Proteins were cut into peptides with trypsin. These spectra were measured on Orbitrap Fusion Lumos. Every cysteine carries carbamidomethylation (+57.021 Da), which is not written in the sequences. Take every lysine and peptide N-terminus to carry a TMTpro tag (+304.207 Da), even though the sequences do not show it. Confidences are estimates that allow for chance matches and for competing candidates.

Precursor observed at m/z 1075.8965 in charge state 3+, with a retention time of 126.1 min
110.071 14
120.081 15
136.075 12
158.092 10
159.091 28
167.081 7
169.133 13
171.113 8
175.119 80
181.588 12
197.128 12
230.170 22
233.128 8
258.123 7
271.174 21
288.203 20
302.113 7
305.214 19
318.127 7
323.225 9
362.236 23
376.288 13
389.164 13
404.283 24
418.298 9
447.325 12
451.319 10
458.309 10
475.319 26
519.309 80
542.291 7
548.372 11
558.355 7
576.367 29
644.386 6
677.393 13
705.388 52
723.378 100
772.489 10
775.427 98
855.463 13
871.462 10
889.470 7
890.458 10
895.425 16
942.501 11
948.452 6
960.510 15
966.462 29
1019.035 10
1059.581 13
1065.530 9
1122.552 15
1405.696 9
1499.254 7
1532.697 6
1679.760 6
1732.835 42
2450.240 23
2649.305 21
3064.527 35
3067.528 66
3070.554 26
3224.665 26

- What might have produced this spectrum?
  GLTPVFGPYTRPTESELWDMWAVIR
Conf.: 99%

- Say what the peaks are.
  y6 775.427
y1 175.119
y14 1732.835
b3 576.367
immonium W 159.091
b2 475.319
b1 362.236
y2-NH3 271.174
y2 288.203
tag ion 305.214
immonium F 120.081
int MWA 389.164
immonium Y 136.075
a2 447.325
a3 548.372
y1-NH3 158.092
y4 458.309
b16(2+) 1019.035
b5 772.489
y7 890.458
y11 1405.696
b3-H2O 558.355
int TES 318.127
y5 644.386

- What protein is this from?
  Mesoderm-specific transcript protein (Mest, Q07646), residues 216 to 240.

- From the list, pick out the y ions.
  y1, y2, y4, y5, y6, y7, y11 and y14.

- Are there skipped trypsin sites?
  No.

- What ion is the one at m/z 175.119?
  The peak at m/z 175.119 belongs to y1, i.e. the last residue (R), charge 1+.